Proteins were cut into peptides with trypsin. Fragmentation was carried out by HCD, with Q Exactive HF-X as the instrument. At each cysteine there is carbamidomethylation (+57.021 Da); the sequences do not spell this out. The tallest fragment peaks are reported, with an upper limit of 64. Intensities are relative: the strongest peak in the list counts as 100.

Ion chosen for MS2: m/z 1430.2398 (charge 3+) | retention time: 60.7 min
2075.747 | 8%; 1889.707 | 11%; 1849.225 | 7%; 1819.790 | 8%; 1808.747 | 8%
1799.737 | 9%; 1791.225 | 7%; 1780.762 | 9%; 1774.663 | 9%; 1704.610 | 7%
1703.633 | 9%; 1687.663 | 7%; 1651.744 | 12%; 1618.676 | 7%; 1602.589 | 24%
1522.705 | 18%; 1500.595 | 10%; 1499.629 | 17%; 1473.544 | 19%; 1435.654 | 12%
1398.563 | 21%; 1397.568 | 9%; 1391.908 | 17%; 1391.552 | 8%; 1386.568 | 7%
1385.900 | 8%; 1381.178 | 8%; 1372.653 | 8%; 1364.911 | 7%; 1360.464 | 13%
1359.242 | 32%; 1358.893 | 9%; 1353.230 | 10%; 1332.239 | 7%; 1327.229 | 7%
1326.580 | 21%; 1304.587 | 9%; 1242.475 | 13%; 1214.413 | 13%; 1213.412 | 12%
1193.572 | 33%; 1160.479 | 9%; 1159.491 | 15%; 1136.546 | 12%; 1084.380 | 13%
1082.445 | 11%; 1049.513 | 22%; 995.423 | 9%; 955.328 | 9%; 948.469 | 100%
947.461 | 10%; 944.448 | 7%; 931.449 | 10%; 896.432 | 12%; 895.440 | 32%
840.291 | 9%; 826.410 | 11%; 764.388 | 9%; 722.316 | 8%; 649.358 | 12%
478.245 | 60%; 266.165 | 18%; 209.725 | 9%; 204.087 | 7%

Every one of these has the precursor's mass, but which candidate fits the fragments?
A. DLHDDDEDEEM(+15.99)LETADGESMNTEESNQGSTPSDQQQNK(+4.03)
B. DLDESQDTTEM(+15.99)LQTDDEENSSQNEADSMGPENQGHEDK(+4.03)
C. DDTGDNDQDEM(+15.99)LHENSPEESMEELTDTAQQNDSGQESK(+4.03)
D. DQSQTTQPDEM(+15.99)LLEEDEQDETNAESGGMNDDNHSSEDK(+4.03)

A, sequence DLHDDDEDEEM(+15.99)LETADGESMNTEESNQGSTPSDQQQNK(+4.03). Looking at matched b and y ions, we get 21 for A, 1 for B, 0 for C and 1 for D.

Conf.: almost certain, 99%
Fragment annotation: 649.358: y5, 764.388: y6, 840.291: b7, 931.449: y8-NH3, 948.469: y8, 955.328: b8, 1049.513: y9, 1084.380: b9, 1136.546: y10, 1193.572: y11, 1213.412: b10, 1214.413: b10 isotope, 1304.587: y12-NH3, 1360.464: b11, 1435.654: y13, 1473.544: b12, 1522.705: y14, 1602.589: b13, 1651.744: y15, 1703.633: b14, 1774.663: b15, 1780.762: y16, 1889.707: b16, 2075.747: b18